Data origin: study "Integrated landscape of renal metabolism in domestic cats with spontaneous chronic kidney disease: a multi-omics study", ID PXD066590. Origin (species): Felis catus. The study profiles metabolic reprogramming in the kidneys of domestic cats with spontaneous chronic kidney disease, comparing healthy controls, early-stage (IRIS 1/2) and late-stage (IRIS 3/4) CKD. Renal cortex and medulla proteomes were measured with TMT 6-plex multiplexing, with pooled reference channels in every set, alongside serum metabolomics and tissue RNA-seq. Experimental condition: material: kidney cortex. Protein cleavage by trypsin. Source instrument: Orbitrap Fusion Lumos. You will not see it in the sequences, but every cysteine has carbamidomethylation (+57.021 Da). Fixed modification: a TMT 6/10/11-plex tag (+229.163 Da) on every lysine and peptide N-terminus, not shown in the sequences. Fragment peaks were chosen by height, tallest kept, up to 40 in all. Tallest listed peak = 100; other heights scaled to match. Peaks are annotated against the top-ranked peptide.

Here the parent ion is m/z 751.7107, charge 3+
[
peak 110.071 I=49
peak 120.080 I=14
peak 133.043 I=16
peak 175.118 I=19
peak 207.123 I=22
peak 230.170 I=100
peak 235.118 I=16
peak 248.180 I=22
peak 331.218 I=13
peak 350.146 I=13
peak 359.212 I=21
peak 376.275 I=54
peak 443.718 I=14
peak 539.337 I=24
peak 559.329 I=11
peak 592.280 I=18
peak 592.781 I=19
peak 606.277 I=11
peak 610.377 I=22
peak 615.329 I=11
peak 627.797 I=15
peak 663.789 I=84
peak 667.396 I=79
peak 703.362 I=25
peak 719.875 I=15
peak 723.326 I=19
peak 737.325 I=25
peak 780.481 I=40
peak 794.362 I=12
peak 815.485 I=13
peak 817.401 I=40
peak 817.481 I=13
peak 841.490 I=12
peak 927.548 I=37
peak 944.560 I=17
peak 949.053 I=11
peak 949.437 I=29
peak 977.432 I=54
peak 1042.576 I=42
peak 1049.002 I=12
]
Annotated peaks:
376.28  y1
539.34  y2
610.38  y3
667.40  y4
780.48  y5
927.55  y6
1042.58  y7
359.21  b1
703.36  b4
817.40  b5
977.43  b6
606.28  b8++
663.79  b9++
737.33  b10++
331.22  a1
949.44  a6
207.12  internal PH-CO
235.12  internal PH
350.15  internal PHD
110.07  imm(H)
120.08  imm(F)
133.04  imm(C(cam))
230.17  intact tag
Interpretation: EWGTNCPHDFLGAYK (prob. 0.99)
Modifications: only the fixed ones | Mass error: +0.6 ppm | Share of listed intensity explained: 77% | Backbone bonds with an ion: 11 of 14 | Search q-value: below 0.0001 | Protein match: DUF2452 domain-containing protein (C1orf50, A0ABI8AH80) | Organism: Felis catus | Order taken from the database: W2-T4, P7-H8